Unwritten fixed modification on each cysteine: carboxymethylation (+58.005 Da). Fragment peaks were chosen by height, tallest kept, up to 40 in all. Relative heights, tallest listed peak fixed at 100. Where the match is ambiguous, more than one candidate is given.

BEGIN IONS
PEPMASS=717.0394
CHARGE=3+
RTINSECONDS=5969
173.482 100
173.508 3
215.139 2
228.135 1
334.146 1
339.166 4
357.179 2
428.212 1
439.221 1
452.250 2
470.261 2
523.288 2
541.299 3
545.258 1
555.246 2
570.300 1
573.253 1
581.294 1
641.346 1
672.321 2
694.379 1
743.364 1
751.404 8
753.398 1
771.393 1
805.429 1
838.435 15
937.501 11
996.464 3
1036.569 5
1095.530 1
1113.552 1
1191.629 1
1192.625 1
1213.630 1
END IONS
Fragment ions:
mz,ion
581.294,y5
694.379,y6 +L
751.404,y7 +G
838.435,y8 +S
937.501,y9 +V
1036.569,y10 +V
357.179,b3 +EIN
470.261,b4 +L
541.299,b5 +A
1113.552,b11
339.166,b3-H2O
452.250,b4-H2O
523.288,b5-H2O
996.464,b10-H2O
1095.530,b11-H2O
215.139,a2
334.146,int GLM[+31.9898]
573.253,int PDSSSV
Suggested sequence: EINLAPDSSSVVVSGLM[+31.9898]VATK
Probability correct: 0.40

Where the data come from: Origin (species): Sus scrofa. Experimental condition: material: small intestinal submucosa; treatment: decellularized (commercial). Digest: trypsin. Instrument = Orbitrap Fusion.